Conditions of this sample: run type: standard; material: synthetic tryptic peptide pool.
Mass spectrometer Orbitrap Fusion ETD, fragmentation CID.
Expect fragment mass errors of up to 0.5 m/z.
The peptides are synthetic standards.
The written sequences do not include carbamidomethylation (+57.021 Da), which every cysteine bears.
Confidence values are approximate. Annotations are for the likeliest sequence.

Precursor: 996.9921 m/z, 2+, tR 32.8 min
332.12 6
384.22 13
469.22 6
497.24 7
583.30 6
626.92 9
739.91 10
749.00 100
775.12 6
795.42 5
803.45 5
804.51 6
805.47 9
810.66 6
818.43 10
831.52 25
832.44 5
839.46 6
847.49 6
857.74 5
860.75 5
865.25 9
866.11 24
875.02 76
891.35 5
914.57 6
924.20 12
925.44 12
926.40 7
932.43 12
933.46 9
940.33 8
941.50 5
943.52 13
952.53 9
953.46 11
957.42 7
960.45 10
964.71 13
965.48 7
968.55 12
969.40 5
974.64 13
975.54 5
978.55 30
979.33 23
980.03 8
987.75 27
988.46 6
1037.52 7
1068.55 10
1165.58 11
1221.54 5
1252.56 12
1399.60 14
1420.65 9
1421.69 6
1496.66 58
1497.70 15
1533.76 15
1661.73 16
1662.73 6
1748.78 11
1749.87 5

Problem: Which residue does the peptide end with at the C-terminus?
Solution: Glutamate [E].

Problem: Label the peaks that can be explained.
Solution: 332.12 (y3), 384.22 (b3), 469.22 (a4), 497.24 (b4), 739.91 (y14-H2O^2), 749.00 (y14^2), 805.47 (y15^2), 831.52 (b15^2), 875.02 (b16^2), 925.44 (b8), 926.40 (b8+i), 953.46 (y9-H2O), 987.75 (precursor-H2O^2), 1068.55 (y10), 1221.54 (b11), 1399.60 (y13), 1420.65 (b13), 1421.69 (b13+i), 1496.66 (y14), 1497.70 (y14+i), 1533.76 (b14), 1661.73 (b15), 1662.73 (b15+i), 1748.78 (b16), 1749.87 (b16+i)

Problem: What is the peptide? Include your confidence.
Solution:
* YGYLPPPHPAQAQLQSPE (high)

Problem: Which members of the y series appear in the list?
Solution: y3, y10, y13, y14 and y15.

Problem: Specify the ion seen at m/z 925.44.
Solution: The peak at m/z 925.44 is b8: the first 8 residues (YGYLPPPH), charge 1+.

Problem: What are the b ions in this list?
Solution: b3, b4, b8, b11, b13, b14, b15 and b16.

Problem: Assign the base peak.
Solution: Identity of m/z 749.00: y14^2 - the last 14 residues (PPPHPAQAQLQSPE), charge 2+.